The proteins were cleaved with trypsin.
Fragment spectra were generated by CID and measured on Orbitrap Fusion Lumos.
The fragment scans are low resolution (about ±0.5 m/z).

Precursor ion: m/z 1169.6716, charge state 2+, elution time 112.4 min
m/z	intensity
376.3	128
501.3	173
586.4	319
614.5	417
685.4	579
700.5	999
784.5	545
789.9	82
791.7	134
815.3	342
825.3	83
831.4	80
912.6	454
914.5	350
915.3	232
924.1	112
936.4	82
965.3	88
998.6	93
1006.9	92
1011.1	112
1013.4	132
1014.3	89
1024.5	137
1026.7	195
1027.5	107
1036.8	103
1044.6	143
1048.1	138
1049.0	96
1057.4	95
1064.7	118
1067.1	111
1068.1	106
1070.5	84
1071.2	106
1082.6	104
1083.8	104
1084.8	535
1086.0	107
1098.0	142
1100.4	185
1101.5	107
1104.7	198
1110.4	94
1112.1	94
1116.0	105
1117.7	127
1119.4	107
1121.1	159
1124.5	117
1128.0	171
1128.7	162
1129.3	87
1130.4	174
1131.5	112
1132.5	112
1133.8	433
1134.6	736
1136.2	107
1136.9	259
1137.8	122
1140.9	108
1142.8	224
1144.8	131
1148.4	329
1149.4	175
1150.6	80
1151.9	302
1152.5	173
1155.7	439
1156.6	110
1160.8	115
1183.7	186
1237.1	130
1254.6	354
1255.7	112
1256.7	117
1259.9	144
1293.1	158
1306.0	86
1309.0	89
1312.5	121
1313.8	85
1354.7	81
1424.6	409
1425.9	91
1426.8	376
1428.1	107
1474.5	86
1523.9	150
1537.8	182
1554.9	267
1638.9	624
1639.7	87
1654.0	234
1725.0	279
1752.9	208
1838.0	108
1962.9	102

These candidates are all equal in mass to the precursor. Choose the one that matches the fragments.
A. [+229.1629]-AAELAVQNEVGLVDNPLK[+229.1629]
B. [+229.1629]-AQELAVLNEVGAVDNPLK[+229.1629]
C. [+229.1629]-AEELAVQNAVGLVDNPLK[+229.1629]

Option A.

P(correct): 99%
Ions assigned:
ion	m/z
y(4)	700.5
b(14)	1638.9
b(5)	685.4
b(6)	784.5
y(8)	1084.8
b(7)	912.6
b(9)	1155.7
b(4)	614.5
b(12)	1424.6
y(11)	1426.8
b(10)	1254.6
y(6)	914.5
y(5)	815.3
y(3)	586.4
y(14)	1725.0
y(12)	1554.9
y(13)	1654.0
y(6) iso1	915.3
b(15)	1752.9
b(8)	1026.7
y(9)	1183.7
b(3)	501.3
b(13)	1523.9
y(1)	376.3
parent-H2O^2	1160.8
b(10) iso1	1255.7
b(9) iso1	1156.6
y(15)	1838.0
y(8) iso1	1086.0
b(17)	1962.9
a(8)	998.6